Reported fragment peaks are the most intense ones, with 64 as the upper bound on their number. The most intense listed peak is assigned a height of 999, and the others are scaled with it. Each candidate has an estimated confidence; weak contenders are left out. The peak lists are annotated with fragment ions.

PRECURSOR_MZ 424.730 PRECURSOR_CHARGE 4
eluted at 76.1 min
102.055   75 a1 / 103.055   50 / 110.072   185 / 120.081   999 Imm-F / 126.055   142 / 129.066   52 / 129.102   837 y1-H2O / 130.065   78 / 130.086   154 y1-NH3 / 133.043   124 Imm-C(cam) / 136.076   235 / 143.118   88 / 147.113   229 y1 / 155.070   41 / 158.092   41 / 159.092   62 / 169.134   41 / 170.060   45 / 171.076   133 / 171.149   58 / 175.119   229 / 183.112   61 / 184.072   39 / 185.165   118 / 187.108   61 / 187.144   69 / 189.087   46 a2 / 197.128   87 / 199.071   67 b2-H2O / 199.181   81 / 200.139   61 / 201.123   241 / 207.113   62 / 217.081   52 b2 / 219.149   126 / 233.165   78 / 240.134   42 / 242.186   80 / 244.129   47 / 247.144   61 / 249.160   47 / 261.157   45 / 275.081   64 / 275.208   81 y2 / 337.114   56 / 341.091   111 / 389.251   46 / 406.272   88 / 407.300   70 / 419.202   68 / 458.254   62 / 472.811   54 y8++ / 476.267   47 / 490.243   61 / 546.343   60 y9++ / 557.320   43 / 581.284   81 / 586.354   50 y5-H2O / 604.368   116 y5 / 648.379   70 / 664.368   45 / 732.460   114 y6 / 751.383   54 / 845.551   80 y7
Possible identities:
#1 ESC(+57.02)N(+0.98)LFVLKDTLKK 98%
Modifications: carbamidomethylation on C3 and deamidation on N4
Calculated mass: 1694.8913 Da
Matched intensity: 45%
Cleavages seen: 8 of 13
Protein: 72 kDa type IV collagenase (MMP2, P08253)
Taxon: Homo sapiens

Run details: Species sampled: Homo sapiens. Sample conditions: material: primary fibroblasts; treatment: interleukin 1-beta; extract: cytoplasmic fraction; method: Q Exactive, data-dependent, label-free. Digestion protease: trypsin. Fragmented using HCD.